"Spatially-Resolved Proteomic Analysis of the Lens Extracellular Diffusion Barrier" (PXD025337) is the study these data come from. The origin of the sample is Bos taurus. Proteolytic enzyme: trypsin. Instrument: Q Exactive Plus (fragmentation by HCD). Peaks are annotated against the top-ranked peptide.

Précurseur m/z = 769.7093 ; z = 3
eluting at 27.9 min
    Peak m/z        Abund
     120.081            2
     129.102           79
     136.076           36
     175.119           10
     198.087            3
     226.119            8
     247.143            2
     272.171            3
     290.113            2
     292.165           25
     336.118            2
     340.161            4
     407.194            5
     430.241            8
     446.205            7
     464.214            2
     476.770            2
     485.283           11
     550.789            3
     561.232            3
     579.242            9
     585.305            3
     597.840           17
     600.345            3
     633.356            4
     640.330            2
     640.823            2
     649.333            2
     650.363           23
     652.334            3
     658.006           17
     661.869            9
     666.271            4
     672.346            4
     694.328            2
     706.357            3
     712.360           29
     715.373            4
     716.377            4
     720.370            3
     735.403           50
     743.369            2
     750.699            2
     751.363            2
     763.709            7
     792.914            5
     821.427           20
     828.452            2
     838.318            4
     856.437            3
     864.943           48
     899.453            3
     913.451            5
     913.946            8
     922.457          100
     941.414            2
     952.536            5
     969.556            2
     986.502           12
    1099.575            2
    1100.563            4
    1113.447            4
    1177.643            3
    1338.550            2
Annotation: {"120.081": "F immonium", "136.076": "Y immonium", "175.119": "y1", "226.119": "internal-PQ", "292.165": "internal-YK", "336.118": "b3", "407.194": "internal-DYK", "446.205": "b4-H2O", "464.214": "b4", "476.770": "y8-NH3(2+)", "485.283": "y8(2+)", "561.232": "b5-H2O", "579.242": "b5", "597.840": "y10(2+)", "633.356": "y11(2+)", "658.006": "y18(3+)", "661.869": "y12(2+)", "666.271": "b6", "712.360": "y19(3+)", "735.403": "y13(2+)", "750.699": "y20(3+)", "763.709": "parent-H2O(3+)", "792.914": "y14(2+)", "821.427": "y15(2+)", "838.318": "b8", "856.437": "y16-NH3(2+)", "864.943": "y16(2+)", "913.451": "y17-H2O(2+)", "913.946": "y17-NH3(2+)", "922.457": "y17(2+)", "952.536": "y8-NH3", "969.556": "y8", "986.502": "y18(2+)", "1113.447": "b11", "1177.643": "y10-NH3", "1338.550": "b13"}
Top hit: GDYKDSGDFGAPQPQVQSVRR
Probability: 99%
Theoretical neutral mass: 2306.1040 Da; Error: +0.9 ppm; Matched intensity: 73%; Protein match: Beta-crystallin B2 (CRYBB2, P02522); Location: 169-189; Species: Bos taurus; Precursor neutral mass: 2306.106 Da; Stretches of unproven order: P12-Q13, P14-R20